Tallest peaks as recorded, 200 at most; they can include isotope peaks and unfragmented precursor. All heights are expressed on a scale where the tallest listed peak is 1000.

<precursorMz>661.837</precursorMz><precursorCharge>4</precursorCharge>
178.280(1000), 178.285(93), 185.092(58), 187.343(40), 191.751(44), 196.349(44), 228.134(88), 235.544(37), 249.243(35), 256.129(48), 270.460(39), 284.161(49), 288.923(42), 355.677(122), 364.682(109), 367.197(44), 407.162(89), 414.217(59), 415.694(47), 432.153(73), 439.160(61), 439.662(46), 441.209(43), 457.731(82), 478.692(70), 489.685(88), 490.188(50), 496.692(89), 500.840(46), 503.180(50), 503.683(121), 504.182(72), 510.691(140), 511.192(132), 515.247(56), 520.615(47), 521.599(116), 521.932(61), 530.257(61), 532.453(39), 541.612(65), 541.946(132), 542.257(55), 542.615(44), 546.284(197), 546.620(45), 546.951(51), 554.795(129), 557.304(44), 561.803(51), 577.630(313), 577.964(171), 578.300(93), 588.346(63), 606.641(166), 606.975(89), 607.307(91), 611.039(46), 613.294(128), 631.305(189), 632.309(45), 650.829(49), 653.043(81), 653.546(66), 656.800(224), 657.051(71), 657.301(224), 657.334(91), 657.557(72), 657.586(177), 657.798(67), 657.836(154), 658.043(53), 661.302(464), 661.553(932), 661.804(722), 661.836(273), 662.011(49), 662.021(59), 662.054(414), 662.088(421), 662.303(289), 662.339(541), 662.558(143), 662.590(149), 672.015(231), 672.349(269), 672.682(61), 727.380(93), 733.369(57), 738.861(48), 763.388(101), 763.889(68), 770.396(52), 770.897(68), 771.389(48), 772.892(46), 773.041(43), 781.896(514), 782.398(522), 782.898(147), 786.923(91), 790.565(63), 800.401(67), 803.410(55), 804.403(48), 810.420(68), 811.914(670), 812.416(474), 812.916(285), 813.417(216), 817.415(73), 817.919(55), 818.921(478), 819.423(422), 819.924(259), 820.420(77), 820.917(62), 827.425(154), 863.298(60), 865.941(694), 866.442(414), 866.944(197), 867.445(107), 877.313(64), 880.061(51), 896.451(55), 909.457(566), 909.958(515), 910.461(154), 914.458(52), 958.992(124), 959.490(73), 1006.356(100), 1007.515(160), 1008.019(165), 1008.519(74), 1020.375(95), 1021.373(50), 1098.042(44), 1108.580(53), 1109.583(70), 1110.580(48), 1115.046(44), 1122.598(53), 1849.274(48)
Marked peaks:
- 733.37: y12^2
- 781.90: y13^2
- 521.60: y13^3
- 817.42: y14^2
- 865.94: y15^2
- 577.63: y15^3
- 909.46: y16^2
- 606.64: y16^3
- 958.99: y17^2
- 1007.52: y18^2
- 672.02: y18^3
- 228.13: b2
- 530.26: b5
- 631.31: b6
- 827.43: b8
- 914.46: b9
- 772.89: y13-18^2
- 613.29: b6-18
- 896.45: b9-18
- 657.33: p-18^4
- 657.59: p-17^4
- 661.84: p^4
- 256.13: int SPA
- 284.16: int PVS
- 521.93: y13^3 isotope
- 577.96: y15^3 isotope
- 578.30: y15^3 2nd isotope
- 606.98: y16^3 isotope
- 607.31: y16^3 2nd isotope
- 632.31: b6 isotope
- 657.84: p-17^4 isotope
- 672.35: y18^3 isotope
- 672.68: y18^3 2nd isotope
- 782.40: y13^2 isotope
- 782.90: y13^2 2nd isotope
- 817.92: y14^2 isotope
- 866.44: y15^2 isotope
- 866.94: y15^2 2nd isotope
- 867.45: y15^2 3rd isotope
- 909.96: y16^2 isotope
- 910.46: y16^2 2nd isotope
- 959.49: y17^2 isotope
- 1008.02: y18^2 isotope
- 1008.52: y18^2 2nd isotope
Plausible peptides:
  VQSTNTPVSPAPSEEKGEWFTKPK (0.90)
Modifications: none; Monoisotopic mass: 2643.3180 Da; Matched intensity: 36%; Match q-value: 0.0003; From protein: Ribonuclease R (rnr, O32231); Residues: 736-759; Measured neutral mass: 2643.319 Da; Residues whose order the peaks leave open: V1-Q2, S3-N5, S13-K24

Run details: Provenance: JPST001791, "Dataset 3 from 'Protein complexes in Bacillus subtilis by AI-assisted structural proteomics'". The sample derives from Bacillus subtilis subsp. subtilis str. 168. Protease: trypsin. Data were collected on Orbitrap Fusion Lumos.